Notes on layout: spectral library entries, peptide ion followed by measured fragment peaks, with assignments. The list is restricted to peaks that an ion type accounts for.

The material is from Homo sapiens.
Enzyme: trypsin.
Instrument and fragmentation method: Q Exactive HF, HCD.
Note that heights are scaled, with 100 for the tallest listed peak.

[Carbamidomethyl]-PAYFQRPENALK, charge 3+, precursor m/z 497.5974
```text
120.081 / 20 [immonium F]
127.087 / 100 [a1]
129.102 / 23 [y1-H2O]
130.086 / 19 [y1-NH3]
136.076 / 14 [immonium Y]
147.113 / 20 [y1]
198.124 / 15 [a2]
207.113 / 8 [int AY-CO]
226.119 / 12 [b2]
235.107 / 3 [int AY]
260.197 / 5 [y2]
551.805 / 4 [y9++]
595.295 / 2 [int YFQR]
633.335 / 10 [y10++]
668.855 / 8 [y11++]
671.374 / 3 [y6]
1102.599 / 3 [y9]
```
Probability: 90%

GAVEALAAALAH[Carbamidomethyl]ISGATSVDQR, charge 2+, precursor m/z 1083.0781
```text
175.119 / 18 [y1]
228.134 / 12 [b3]
303.177 / 100 [y2]
357.175 / 6 [b4]
428.216 / 24 [b5]
541.303 / 7 [b6]
612.335 / 17 [b7]
683.372 / 24 [b8]
705.351 / 11 [y6]
741.885 / 7 [y14++]
754.410 / 36 [b9]
777.397 / 11 [y15++]
833.402 / 21 [y8]
867.497 / 13 [b10]
869.468 / 12 [y17++]
920.440 / 54 [y9]
1033.525 / 40 [y10]
1074.558 / 15 [precursor-NH3++]
1132.612 / 22 [b12]
1227.610 / 71 [y11]
1245.688 / 11 [b13]
1298.649 / 61 [y12]
1411.733 / 30 [y13]
1482.773 / 30 [y14]
1553.805 / 37 [y15]
1624.839 / 36 [y16]
1737.932 / 13 [y17]
1808.953 / 6 [y18]
1862.963 / 16 [b20]
```
Probability: 90%

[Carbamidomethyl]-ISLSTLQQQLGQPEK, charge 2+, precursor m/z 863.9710
```text
129.102 / 27 [y1-H2O]
143.118 / 100 [a1]
147.113 / 13 [y1]
199.108 / 9 [int PE-CO]
226.118 / 10 [int QP]
227.103 / 21 [int PE]
230.150 / 18 [a2]
240.134 / 83 [b2-H2O]
257.124 / 7 [int QQ]
258.145 / 42 [b2]
353.218 / 55 [b3-H2O]
371.229 / 10 [b3]
373.208 / 89 [y3]
440.255 / 9 [b4-H2O]
458.262 / 7 [b4]
483.258 / 8 [y4-H2O]
484.237 / 10 [y4-NH3]
541.302 / 23 [b5-H2O]
558.288 / 44 [y5]
654.384 / 16 [b6-H2O]
671.373 / 24 [y6]
781.425 / 6 [y7-H2O]
782.408 / 17 [y7-NH3]
799.432 / 17 [y7]
910.465 / 20 [y8-NH3]
927.492 / 17 [y8]
1038.525 / 21 [y9-NH3]
1055.548 / 25 [y9]
1168.625 / 23 [y10]
1269.682 / 20 [y11]
1339.685 / 6 [y12-NH3]
1356.714 / 38 [y12]
1469.792 / 17 [y13]
1556.826 / 14 [y14]
```
Probability: 85%